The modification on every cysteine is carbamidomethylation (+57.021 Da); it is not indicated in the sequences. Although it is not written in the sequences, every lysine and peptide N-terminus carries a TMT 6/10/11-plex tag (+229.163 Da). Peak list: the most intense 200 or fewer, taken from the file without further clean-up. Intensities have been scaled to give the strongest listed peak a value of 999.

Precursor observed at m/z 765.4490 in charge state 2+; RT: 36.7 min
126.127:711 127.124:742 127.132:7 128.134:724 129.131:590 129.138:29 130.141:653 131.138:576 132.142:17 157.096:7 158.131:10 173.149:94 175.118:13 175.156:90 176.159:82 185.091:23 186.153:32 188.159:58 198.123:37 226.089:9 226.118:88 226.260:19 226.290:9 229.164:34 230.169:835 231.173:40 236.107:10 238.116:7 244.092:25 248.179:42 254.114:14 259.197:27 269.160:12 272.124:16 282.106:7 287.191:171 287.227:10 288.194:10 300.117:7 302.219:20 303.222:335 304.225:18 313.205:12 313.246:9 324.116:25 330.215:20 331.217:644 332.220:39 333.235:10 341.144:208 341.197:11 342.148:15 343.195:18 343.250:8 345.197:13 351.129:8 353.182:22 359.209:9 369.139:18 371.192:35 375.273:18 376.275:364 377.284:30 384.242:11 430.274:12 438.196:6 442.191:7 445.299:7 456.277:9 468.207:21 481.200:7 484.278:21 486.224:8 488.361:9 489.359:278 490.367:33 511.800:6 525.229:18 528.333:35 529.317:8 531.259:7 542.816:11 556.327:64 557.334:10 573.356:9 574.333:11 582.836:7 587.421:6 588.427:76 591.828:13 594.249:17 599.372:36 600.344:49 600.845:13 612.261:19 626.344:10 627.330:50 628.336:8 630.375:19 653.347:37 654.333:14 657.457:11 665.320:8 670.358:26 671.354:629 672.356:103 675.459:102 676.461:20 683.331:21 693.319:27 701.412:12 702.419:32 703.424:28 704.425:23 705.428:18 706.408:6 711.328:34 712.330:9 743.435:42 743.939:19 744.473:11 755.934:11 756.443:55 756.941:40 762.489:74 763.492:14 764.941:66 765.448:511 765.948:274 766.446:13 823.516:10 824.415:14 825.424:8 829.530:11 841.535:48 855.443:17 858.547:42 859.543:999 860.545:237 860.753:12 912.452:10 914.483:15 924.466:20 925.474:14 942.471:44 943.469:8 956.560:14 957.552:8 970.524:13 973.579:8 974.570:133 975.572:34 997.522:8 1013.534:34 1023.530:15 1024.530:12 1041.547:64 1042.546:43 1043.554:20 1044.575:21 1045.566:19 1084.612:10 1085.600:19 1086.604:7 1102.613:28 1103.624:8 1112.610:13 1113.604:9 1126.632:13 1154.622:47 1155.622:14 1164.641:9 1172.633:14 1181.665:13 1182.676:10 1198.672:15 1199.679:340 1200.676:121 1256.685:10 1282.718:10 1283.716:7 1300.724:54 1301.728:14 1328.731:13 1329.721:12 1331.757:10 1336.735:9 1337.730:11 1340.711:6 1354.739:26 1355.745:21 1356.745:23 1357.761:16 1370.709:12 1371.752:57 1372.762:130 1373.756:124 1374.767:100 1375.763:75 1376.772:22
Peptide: TPQDPSSVLK
Estimated probability: 0.99
Molecular formula: C62[13C]8H118N14[15N]2O21; Error: -2.1 ppm; Bond coverage: 8 of 9; Protein: Guanine nucleotide-binding protein-like 1 (GNL1, P36915); Location: 263-272; Taxon: Homo sapiens
What each peak is: 126.127 reporter, 127.124 reporter, 127.132 reporter, 128.134 reporter, 129.131 reporter, 129.138 reporter, 130.141 reporter, 131.138 reporter, 132.142 reporter 13C, 157.096 internal-PS-CO, 185.091 internal-PS, 198.123 internal-PQ-CO, 226.118 internal-PQ, 230.169 tag ion, 231.173 tag ion 13C, 244.092 internal-QD, 254.114 internal-PSS-H2O, 272.124 internal-PSS, 282.106 internal-DPS-H2O, 300.117 internal-DPS, 303.222 a1, 304.225 a1 13C, 331.217 b1, 332.220 b1 13C, 341.144 internal-PQD, 342.148 internal-PQD 13C, 371.192 internal-PSSV, 376.275 y1, 430.274 y6²⁺, 438.196 internal-PQDP, 484.278 internal-PSSVL, 489.359 y2, 490.367 y2 13C, 525.229 internal-PQDPS, 528.333 a3, 542.816 y8-H2O²⁺, 556.327 b3, 557.334 b3 13C, 588.427 y3, 591.828 y9-NH3²⁺, 600.344 y9²⁺, 600.845 y9²⁺ 13C, 612.261 internal-PQDPSS, 653.347 b4-H2O, 654.333 b4-NH3, 671.354 b4, 672.356 b4 13C, 675.459 y4, 676.461 y4 13C, 744.473 y5-H2O, 756.443 precursor-H2O²⁺, 756.941 precursor-H2O²⁺ 13C, 762.489 y5, 763.492 y5 13C, 765.448 precursor²⁺, 765.948 precursor²⁺ 13C, 766.446 precursor²⁺ 13C2, 841.535 y6-H2O, 855.443 b6, 859.543 y6, 860.545 y6 13C, 924.466 b7-H2O, 925.474 b7-H2O 13C, 942.471 b7, 943.469 b7 13C, 956.560 y7-H2O, 957.552 y7-NH3, 974.570 y7, 975.572 y7 13C, 1023.530 b8-H2O, 1024.530 b8-H2O 13C, 1041.547 b8, 1042.546 b8 13C, 1043.554 b8 13C2, 1084.612 y8-H2O, 1085.600 y8-NH3, 1086.604 y8-NH3 13C, 1126.632 a9, 1154.622 b9, 1155.622 b9 13C, 1181.665 y9-H2O, 1182.676 y9-H2O 13C, 1199.679 y9, 1200.676 y9 13C

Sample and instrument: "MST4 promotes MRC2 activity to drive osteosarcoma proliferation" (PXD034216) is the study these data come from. The sample derives from Homo sapiens. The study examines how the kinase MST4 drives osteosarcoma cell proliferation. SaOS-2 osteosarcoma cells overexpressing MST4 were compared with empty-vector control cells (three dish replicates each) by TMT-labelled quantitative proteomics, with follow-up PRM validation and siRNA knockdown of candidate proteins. The sample: strain: SaOS-2; material: osteosarcoma cells; tmt mix: MST4 overexpression and empty vector control, three replicates each. Protease used: trypsin. Note that the data were acquired on Orbitrap Fusion with HCD fragmentation.